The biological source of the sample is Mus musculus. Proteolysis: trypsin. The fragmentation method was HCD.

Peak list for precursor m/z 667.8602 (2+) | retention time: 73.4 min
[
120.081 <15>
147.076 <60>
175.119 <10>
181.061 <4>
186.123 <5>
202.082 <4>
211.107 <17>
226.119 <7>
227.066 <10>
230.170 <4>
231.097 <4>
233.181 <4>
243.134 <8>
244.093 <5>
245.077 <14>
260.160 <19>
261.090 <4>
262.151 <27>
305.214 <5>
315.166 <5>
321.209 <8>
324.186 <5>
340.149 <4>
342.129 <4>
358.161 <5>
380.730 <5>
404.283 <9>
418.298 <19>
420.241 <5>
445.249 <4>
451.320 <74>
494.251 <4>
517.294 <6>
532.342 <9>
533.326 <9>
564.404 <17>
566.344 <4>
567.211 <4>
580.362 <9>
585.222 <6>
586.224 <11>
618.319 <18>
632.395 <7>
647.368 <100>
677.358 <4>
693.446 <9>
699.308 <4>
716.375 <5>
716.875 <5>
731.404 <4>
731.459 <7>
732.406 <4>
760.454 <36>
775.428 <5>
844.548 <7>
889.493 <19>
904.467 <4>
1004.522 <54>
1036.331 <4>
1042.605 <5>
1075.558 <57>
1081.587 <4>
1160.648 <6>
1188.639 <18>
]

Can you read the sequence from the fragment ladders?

The precursor has m/z 667.8602 and charge 2+, which gives a neutral mass of 1333.706 Da.

Reading from the N-terminal end, the b series starts at a proton (1.007):
b1 418.298: +417.291 = L/I with the terminal +304.21
b2 532.342: +114.044 = N
b3 647.368: +115.026 = D
b4 760.454: +113.086 = L/I
b5 889.493: +129.039 = E
b6 1004.522: +115.029 = D
b7 1075.558: +71.036 = A
b8 1188.639: +113.081 = L/I
MH+ less water exceeds the last b ion by 128.06, corresponding to Q

The peptide comes out as [TMTpro]-LNDLEDALQ, calculated mass 1333.705 Da. Note that the steps do not separate L from I.

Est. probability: 0.99
Fragment assignments: 147.076 (y1), 227.066 (int. ED-H2O), 243.134 (y2-NH3), 245.077 (int. ED), 260.160 (y2), 305.214 (intact tag), 340.149 (int. DLE-H2O), 358.161 (int. DLE), 418.298 (b1), 532.342 (b2), 647.368 (b3), 760.454 (b4), 889.493 (b5), 1004.522 (b6), 1075.558 (b7), 1160.648 (a8), 1188.639 (b8)